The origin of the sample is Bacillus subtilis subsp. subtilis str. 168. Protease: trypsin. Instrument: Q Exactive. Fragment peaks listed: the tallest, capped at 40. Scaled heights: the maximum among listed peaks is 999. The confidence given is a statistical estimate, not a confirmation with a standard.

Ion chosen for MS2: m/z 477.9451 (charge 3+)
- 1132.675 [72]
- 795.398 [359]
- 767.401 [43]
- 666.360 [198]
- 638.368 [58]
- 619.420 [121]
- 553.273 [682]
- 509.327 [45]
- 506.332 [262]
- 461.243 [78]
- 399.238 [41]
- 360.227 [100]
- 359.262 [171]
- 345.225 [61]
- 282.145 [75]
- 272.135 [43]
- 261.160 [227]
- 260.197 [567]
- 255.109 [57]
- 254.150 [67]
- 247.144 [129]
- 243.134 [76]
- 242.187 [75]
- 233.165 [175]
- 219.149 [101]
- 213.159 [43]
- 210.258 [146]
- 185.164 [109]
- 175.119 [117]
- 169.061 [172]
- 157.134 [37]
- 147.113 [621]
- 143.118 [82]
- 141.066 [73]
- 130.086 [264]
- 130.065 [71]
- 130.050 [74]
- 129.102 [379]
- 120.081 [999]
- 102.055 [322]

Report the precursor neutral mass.
Subtract 1.00728 from the m/z and multiply the result by 3: 1430.813 Da.

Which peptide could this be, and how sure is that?
EGLDRLELFVLK (0.99)

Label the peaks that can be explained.
102.055 (a1) | 120.081 (immonium F) | 129.102 (y1-H2O) | 130.086 (y1-NH3) | 147.113 (y1) | 169.061 (b2-H2O) | 185.164 (internal VL-CO) | 213.159 (internal VL) | 219.149 (internal FV-CO) | 233.165 (internal LF-CO) | 242.187 (y2-H2O) | 243.134 (internal LE) | 247.144 (internal FV) | 260.197 (y2) | 261.160 (internal LF) | 272.135 (internal DR) | 282.145 (b3-H2O) | 359.262 (y3) | 360.227 (internal LFV) | 399.238 (internal RLE) | 506.332 (y4) | 509.327 (y8(2+)) | 553.273 (b5-H2O) | 619.420 (y5) | 666.360 (b6-H2O) | 795.398 (b7-H2O) | 1132.675 (y9)

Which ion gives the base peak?
The ion observed at m/z 120.081 is immonium F. It represents the immonium ion of phenylalanine.

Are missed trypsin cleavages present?
missed=1; after R5.

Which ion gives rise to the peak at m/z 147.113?
m/z 147.113 is assigned as y1, that is, the last residue (K), charge 1+.

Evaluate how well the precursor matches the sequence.
Against the calculated m/z of 477.9450, the error is +0.1 ppm.